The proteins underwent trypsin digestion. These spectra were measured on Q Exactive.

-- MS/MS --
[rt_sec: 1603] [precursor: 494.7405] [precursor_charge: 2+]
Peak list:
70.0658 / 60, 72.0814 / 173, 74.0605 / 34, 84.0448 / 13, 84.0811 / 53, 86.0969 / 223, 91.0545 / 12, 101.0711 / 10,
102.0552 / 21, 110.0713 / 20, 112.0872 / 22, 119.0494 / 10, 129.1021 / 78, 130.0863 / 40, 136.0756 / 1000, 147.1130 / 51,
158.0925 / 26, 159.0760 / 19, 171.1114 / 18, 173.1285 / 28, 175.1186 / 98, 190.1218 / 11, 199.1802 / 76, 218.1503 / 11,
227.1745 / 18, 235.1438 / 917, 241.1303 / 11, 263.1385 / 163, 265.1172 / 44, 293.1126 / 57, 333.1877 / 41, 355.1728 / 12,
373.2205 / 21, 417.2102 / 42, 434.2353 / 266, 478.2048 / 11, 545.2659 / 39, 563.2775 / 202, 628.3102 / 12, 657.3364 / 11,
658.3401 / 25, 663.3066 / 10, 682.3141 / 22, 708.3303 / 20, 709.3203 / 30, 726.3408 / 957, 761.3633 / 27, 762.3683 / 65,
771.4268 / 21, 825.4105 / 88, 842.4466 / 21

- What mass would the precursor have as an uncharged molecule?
  The expression (m/z − 1.00728) × 2 evaluates to 987.466 Da.

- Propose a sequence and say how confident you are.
  YVYETGTR
Conf.: high
Alternatives: none

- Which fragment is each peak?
  136.08 imm Y; 726.34 y6; 235.14 a2; 434.24 y4; 563.28 y5; 72.08 imm V; 263.14 b2; 175.12 y1; 825.41 y7; 293.11 int YE; 265.12 int YE-CO; 417.21 y4-NH3; 333.19 y3; 545.27 y5-H2O; 74.06 imm T; 709.32 y6-NH3; 158.09 y1-NH3; 112.09 imm R-NH3; 102.06 imm E; 708.33 y6-H2O; 159.08 int TG; 84.04 imm E-H2O

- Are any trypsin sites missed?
  Missed sites: 0.